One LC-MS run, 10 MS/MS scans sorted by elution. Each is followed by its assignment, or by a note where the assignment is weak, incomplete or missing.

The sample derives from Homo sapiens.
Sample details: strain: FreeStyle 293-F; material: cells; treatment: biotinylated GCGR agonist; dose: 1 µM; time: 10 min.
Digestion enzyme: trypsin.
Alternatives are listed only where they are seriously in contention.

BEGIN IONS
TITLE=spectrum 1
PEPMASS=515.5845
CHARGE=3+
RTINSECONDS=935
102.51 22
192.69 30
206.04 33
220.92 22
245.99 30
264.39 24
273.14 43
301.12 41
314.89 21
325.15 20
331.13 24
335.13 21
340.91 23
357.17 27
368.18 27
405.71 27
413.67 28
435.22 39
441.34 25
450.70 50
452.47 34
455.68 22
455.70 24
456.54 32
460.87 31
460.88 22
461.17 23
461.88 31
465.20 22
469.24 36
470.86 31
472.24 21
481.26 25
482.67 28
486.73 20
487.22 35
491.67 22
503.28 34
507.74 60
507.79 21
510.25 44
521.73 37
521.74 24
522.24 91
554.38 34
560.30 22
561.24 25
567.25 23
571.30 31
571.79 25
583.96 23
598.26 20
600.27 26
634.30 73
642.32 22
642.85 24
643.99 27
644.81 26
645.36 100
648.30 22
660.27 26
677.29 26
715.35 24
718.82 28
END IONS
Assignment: unknown

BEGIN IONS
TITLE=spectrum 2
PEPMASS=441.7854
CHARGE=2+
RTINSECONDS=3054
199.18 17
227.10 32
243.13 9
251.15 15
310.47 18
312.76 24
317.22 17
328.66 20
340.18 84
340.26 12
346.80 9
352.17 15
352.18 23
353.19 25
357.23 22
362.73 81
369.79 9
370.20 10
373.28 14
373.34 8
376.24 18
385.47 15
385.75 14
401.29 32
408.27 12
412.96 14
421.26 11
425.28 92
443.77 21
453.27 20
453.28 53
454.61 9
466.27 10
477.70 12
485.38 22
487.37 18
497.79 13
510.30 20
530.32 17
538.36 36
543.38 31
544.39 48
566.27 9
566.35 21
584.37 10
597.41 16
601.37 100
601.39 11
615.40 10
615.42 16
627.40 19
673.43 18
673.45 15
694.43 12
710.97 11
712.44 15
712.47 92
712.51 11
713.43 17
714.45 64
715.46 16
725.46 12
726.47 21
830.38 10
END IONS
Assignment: no confident match

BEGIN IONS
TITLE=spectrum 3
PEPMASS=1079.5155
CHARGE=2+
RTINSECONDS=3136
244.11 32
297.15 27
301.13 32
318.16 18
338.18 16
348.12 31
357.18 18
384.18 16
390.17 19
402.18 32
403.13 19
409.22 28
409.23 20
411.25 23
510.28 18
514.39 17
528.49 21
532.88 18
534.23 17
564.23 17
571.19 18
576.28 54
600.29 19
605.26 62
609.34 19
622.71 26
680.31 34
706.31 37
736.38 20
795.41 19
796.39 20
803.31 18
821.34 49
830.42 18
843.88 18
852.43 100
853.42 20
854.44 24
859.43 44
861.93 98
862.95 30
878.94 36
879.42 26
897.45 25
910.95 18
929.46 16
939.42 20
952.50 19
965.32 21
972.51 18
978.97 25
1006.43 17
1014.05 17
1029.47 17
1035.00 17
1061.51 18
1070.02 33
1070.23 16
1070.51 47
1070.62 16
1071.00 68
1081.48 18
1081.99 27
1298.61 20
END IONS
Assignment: GWGTPAQN[+0.9840]TGTNLPSVEWNK (prob. 25%); alternatively GWGTPAQNTGTN[+0.9840]LPSVEWNK (prob. 15%)
The site of the modification is ambiguous.
Peak identities, taking the likeliest candidate: 244.11 is b2, 297.15 is internal PAQ, 301.13 is b3, 402.18 is b4, 576.28 is y4, 680.31 is b7-18, 859.43 is y7, 878.94 is y16^2, 929.46 is y17^2, 972.51 is y8, 1070.51 is prec-18^2, 1071.00 is prec-17^2

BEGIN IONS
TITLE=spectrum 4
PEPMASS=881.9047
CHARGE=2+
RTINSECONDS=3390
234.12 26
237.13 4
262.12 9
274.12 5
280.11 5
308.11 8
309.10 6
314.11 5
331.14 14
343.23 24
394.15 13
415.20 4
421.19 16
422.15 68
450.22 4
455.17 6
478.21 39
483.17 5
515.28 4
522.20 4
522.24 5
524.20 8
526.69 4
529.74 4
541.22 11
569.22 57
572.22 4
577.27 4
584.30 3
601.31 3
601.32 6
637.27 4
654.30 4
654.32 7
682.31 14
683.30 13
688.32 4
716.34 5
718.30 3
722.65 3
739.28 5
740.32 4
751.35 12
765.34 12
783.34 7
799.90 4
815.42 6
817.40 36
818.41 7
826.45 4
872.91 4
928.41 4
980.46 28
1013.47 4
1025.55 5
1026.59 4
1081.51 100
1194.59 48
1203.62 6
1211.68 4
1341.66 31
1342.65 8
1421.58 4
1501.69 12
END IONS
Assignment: [+57.0215]-GFC[+57.0215]FITYTDEEPVK (prob. 75%)
Peak identities: 234.12 is a2, 262.12 is b2, 280.11 is internal FC[+57.0215]-28, 308.11 is internal FC[+57.0215], 343.23 is y3, 394.15 is a3, 421.19 is internal C[+57.0215]FI, 422.15 is b3, 455.17 is internal FC[+57.0215]F, 522.24 is internal C[+57.0215]FIT, 541.22 is a4, 569.22 is b4, 601.32 is y5, 682.31 is b5, 716.34 is y6, 751.35 is y12^2, 765.34 is b6-18, 783.34 is b6, 817.40 is y7, 928.41 is b7-18, 980.46 is y8, 1081.51 is y9, 1194.59 is y10, 1341.66 is y11, 1501.69 is y12

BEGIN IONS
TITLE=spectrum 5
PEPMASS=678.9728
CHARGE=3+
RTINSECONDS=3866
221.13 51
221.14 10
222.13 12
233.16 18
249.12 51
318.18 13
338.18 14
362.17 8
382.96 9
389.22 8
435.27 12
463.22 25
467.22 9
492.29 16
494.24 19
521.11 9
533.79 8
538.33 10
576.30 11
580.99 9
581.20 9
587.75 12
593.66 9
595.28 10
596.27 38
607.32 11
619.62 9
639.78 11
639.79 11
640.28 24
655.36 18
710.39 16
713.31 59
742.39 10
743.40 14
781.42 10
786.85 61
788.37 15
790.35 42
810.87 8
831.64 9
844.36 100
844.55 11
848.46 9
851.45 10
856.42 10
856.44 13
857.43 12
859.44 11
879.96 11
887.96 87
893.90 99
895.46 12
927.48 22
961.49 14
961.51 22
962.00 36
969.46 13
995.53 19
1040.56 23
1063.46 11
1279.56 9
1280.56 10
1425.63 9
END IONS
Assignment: TFVDFFSQC[+57.0215]LH[+57.0215]EEYR (prob. 75%)
Peak identities: 221.13 is a2, 249.12 is b2, 338.18 is y2, 463.22 is b4, 467.22 is y3, 587.75 is y8-17^2, 596.27 is y4, 639.78 is y9^2, 713.31 is y10^2, 786.85 is y11^2, 790.35 is y5, 844.36 is y12^2, 893.90 is y13^2, 1063.46 is y7, 1425.63 is y10

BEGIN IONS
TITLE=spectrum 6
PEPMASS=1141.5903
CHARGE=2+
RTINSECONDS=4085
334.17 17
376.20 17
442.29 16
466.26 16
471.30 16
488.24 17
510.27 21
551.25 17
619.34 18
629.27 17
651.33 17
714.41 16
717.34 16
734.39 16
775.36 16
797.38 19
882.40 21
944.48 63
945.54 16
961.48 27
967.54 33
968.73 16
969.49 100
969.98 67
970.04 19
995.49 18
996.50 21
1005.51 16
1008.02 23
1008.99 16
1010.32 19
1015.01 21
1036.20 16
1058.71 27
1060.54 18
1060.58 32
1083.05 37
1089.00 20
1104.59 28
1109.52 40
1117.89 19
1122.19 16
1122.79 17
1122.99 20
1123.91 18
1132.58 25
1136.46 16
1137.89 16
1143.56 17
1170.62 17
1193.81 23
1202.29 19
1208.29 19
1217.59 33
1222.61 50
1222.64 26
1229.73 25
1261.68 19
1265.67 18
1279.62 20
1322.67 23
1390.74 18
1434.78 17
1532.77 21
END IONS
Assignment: [+57.0215]-IYLTADNLVLNLQDESFTR (prob. 65%)
Peak identities: 334.17 is b2, 510.27 is y4, 619.34 is b5, 882.40 is y7, 944.48 is b8-17, 961.48 is b8, 995.49 is y8, 1060.58 is b9, 1109.52 is y9, 1132.58 is prec-18^2, 1222.61 is y10, 1434.78 is y12

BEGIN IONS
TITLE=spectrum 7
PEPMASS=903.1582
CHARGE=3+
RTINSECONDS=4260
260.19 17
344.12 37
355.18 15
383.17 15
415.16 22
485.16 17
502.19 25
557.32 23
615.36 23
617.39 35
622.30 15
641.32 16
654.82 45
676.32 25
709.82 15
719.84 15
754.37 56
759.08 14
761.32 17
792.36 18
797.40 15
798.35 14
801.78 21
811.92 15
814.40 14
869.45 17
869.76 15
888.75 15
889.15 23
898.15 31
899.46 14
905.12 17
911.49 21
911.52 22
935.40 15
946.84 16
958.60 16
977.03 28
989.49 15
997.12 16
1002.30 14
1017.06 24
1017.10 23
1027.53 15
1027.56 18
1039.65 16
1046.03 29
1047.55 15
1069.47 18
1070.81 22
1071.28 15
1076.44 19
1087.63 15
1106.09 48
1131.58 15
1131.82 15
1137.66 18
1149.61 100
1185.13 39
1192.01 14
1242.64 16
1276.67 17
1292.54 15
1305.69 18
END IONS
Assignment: unknown

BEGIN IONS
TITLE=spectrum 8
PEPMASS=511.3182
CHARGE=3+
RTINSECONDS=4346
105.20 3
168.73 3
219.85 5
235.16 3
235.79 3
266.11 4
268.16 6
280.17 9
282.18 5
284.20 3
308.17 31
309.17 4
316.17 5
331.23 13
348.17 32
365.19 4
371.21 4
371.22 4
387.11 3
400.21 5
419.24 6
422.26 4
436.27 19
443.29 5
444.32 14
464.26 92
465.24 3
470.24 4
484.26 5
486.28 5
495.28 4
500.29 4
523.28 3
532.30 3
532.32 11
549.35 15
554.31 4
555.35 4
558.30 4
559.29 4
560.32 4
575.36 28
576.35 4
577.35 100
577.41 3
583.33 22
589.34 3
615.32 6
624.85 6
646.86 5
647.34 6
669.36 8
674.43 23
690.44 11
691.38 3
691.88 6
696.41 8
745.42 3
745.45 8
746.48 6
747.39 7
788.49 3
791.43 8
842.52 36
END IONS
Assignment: [+57.0215]-HLGVILPAVMLALK (prob. 60%); alternatively H[+57.0215]LGVILPAVMLALK (prob. 10%)
The site of the modification is ambiguous.
Peak identities, taking the likeliest candidate: 268.16 is internal PAV, 280.17 is a2, 282.18 is internal LPA, 308.17 is b2, 316.17 is internal MLA, 331.23 is y3, 365.19 is b3, 436.27 is a4, 444.32 is y4, 464.26 is b4, 549.35 is a5, 575.36 is y5, 577.35 is b5, 583.33 is internal PAVMLA, 674.43 is y6, 690.44 is b6, 842.52 is y8

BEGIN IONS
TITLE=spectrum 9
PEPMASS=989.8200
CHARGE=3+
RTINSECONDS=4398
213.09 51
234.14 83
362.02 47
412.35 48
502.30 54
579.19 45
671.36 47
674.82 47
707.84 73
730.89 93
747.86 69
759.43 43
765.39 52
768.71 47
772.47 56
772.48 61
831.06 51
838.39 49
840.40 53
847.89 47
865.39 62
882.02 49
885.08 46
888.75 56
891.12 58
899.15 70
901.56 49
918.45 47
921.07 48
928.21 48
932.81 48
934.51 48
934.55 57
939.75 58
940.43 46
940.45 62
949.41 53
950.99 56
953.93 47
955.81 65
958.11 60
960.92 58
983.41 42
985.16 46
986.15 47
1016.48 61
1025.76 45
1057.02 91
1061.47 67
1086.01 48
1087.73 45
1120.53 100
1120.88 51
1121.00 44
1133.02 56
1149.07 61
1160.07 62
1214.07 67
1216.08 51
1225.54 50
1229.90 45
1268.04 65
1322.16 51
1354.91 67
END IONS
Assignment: none found

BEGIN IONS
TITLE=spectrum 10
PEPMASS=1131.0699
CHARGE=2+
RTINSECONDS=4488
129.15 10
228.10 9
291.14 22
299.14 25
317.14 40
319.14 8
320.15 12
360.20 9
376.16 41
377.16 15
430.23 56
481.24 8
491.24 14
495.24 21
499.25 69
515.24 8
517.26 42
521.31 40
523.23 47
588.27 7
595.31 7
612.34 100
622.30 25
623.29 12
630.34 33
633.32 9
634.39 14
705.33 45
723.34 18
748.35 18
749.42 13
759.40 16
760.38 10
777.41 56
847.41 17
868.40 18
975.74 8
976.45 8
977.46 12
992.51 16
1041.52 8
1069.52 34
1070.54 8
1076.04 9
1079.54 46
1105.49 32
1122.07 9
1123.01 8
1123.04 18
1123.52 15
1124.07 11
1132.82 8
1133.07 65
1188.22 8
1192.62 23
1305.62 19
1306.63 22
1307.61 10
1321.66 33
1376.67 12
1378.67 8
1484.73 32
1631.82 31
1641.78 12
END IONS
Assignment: [+57.0215]-STAISLFYELSENDLNFIK (prob. 75%)
Peak identities: 228.10 is b2-18, 299.14 is b3-18, 317.14 is b3, 430.23 is b4, 499.25 is b5-18, 517.26 is b5, 521.31 is y4, 612.34 is b6-18, 630.34 is b6, 634.39 is y5, 749.42 is y6, 759.40 is b7-18, 777.41 is b7, 992.51 is y8, 1069.52 is b9, 1079.54 is y9, 1122.07 is prec-18^2, 1192.62 is y10, 1321.66 is y11, 1484.73 is y12, 1631.82 is y13